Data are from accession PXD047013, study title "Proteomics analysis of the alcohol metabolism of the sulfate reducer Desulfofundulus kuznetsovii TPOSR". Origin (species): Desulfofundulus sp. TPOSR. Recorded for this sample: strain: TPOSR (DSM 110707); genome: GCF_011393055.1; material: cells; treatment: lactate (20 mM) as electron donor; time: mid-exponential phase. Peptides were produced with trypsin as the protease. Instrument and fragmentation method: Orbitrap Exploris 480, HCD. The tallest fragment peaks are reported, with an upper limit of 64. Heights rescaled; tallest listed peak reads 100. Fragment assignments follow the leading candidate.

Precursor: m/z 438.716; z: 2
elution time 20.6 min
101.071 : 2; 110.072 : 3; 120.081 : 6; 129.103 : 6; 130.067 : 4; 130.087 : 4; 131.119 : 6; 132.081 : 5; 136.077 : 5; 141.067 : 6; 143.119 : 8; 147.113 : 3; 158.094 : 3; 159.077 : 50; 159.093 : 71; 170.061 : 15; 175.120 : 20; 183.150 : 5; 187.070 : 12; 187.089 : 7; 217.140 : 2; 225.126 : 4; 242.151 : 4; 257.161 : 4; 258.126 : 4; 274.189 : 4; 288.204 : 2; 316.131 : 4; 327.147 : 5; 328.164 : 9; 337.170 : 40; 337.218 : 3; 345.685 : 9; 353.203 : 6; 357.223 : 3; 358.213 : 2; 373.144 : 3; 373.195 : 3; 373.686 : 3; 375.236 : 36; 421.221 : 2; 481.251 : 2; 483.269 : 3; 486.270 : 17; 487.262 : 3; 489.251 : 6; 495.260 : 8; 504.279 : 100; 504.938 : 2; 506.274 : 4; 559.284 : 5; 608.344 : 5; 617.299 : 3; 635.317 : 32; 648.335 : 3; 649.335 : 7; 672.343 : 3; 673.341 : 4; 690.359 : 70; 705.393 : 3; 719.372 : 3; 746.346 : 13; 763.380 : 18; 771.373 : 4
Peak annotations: y1 at 175.120 | y2 at 274.189 | y3 at 375.236 | y4 at 504.279 | y5 at 690.359 | y5^2+ at 345.685 | b2 at 187.070 | y1-17 at 158.094 | y2-17 at 257.161 | y3-18 at 357.223 | y3-17 at 358.213 | y4-18 at 486.270 | y5-18 at 672.343 | y5-17 at 673.341 | y5-17^2+ at 337.170 | a2 at 159.077 | int AW at 258.126 | int WE at 316.131 | W immonium at 159.093
ID: DAWETVR (confidence 99%)
Matched intensity: 64% | Cleavages seen: 5 of 6 | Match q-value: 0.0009 | Protein: Aldehyde:ferredoxin oxidoreductase (SAMN02745219_01158, A0A1M6EA87) | Neutral mass: 875.417 Da | Stretches of unproven order: D1-A2